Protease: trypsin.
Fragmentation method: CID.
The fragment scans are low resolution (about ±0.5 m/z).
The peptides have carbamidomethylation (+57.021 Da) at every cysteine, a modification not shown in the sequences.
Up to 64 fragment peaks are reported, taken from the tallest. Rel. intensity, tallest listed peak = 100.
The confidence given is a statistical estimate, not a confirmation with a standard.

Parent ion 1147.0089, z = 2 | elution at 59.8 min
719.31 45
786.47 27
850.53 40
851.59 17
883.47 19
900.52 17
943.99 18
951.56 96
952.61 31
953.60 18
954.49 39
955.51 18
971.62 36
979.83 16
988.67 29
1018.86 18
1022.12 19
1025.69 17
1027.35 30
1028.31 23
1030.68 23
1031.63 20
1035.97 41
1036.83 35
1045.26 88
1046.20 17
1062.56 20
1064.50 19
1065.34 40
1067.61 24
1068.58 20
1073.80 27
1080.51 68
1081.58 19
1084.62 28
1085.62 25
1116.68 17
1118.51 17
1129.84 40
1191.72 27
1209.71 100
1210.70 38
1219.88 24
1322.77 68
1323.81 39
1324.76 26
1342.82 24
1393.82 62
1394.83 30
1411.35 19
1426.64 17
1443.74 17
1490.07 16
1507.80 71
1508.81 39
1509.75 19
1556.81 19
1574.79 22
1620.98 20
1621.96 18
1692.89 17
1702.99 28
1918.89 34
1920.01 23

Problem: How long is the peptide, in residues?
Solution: It contains 22 residues.

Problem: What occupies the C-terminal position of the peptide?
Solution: Glutamate [E].

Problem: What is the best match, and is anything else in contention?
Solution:
  GADENDALNALEETMKSEGLGE - secure, 99%

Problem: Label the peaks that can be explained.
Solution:
719.31 y7
786.47 b8
850.53 y8
851.59 y8+i
883.47 b9-NH3
900.52 b9
951.56 y9
952.61 y9+i
954.49 b10-NH3
955.51 b10-NH3+i
971.62 b10
988.67 b19(2+)
1025.69 y19(2+)
1045.26 b20(2+)
1062.56 y10-H2O
1067.61 b11-NH3
1068.58 b11-NH3+i
1080.51 y10
1081.58 y10+i
1084.62 b11
1191.72 y11-H2O
1209.71 y11
1210.70 y11+i
1322.77 y12
1323.81 y12+i
1342.82 b13
1393.82 y13
1394.83 y13+i
1426.64 b14-NH3
1443.74 b14
1507.80 y14
1508.81 y14+i
1556.81 b15-H2O
1574.79 b15
1620.98 y15
1621.96 y15+i
1702.99 b16
1918.89 b18
1920.01 b18+i